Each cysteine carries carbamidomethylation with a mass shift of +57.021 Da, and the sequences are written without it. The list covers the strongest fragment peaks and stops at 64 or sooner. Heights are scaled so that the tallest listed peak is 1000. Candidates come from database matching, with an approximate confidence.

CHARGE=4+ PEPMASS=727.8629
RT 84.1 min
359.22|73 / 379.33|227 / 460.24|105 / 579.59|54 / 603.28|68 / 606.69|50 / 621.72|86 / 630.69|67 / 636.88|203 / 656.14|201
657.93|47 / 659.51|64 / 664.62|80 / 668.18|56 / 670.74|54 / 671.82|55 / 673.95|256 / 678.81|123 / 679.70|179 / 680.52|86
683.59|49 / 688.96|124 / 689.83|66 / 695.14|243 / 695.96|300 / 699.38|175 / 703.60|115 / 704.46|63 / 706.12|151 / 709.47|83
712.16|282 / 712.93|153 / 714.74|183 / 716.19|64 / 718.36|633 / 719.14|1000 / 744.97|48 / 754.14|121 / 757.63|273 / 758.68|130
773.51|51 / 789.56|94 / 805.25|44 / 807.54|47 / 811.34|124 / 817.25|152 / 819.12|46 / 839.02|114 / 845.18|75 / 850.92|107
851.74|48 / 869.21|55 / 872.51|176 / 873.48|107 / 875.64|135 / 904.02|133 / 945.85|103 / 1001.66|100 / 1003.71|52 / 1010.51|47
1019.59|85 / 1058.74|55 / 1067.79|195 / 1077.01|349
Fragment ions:
y3 359.22
y4 460.24
y7 757.63
y7 2+ 379.33
y8 872.51
y9 1001.66
b7 719.14
b14 2+ 754.14
b15 2+ 789.56
b17 2+ 875.64
b18 2+ 904.02
b19 3+ 636.88
b21 3+ 718.36
b25 3+ 850.92
parent-H3PO4 4+ 703.60
y7 13C 758.68
y8 13C 873.48
Candidates:
* LGSPARHS[Phospho]PLDVPVAGDGTEDPSLTALR 0.60
* LGS[Phospho]PARHSPLDVPVAGDGTEDPSLTALR 0.35
Source protein: Palmdelphin (Palmd, Q9JHU2)
Residues: 513-540
Protein's organism: Mus musculus
Observed mass: 2907.422 Da

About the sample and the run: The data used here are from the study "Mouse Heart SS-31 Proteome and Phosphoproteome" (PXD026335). The sample is from Mus musculus. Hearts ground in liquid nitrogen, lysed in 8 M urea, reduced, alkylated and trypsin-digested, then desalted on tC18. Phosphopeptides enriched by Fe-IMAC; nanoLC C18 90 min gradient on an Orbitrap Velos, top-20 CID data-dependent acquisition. Conditions of this sample: material: heart; extract: phosphopeptide enrichment (Fe-IMAC); method: LTQ Orbitrap Velos, CID ion trap MS/MS. Proteins were cut into peptides with trypsin. Fragmented using CID. Expect fragment mass errors of up to 0.5 m/z.